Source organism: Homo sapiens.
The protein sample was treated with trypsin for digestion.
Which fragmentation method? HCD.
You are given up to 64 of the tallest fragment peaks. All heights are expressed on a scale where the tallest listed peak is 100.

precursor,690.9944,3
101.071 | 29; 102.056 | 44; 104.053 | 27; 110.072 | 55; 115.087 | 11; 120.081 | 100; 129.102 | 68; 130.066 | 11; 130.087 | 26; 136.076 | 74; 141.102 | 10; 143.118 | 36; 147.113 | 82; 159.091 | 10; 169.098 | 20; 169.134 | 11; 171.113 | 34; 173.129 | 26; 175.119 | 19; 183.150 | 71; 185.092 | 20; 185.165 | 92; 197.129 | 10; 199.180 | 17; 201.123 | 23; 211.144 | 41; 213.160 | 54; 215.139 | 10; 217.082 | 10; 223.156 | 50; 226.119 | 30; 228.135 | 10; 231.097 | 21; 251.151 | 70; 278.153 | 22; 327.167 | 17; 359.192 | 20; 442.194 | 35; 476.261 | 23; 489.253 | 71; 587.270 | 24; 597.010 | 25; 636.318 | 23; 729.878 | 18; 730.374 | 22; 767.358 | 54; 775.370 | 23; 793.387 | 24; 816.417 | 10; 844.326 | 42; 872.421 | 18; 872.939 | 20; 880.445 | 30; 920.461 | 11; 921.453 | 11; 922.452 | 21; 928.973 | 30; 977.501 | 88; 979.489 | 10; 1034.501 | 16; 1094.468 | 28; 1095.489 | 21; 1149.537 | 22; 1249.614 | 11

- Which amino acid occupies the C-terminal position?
  That is lysine (K).

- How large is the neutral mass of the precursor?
  With 1.00728 as the proton mass, (m/z − 1.00728) × 3 = 2069.961 Da.

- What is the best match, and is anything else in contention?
  HIPQTDTEGDPLMNMLMK (99%)

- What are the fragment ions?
  - 101.071: imm(Q)
- 102.056: imm(E)
- 104.053: imm(M)
- 110.072: imm(H)
- 129.102: y1-H2O
- 130.087: y1-NH3
- 147.113: y1
- 223.156: a2
- 251.151: b2
- 278.153: y2
- 327.167: int PQT
- 442.194: int PQTD
- 476.261: b4
- 489.253: y8^2+
- 587.270: b11-H2O^2+
- 636.318: y5
- 767.358: y6
- 775.370: b7-H2O
- 793.387: b7
- 880.445: y7
- 977.501: y8
- 1094.468: b10
- 1149.537: y10

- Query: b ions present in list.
  b2, b4, b7 and b10.

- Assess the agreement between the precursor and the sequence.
  theoretical_mz=690.9934; error=+1.4 ppm.

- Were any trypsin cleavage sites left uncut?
  No missed sites.

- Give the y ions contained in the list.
  y1, y2, y5, y6, y7, y8 and y10.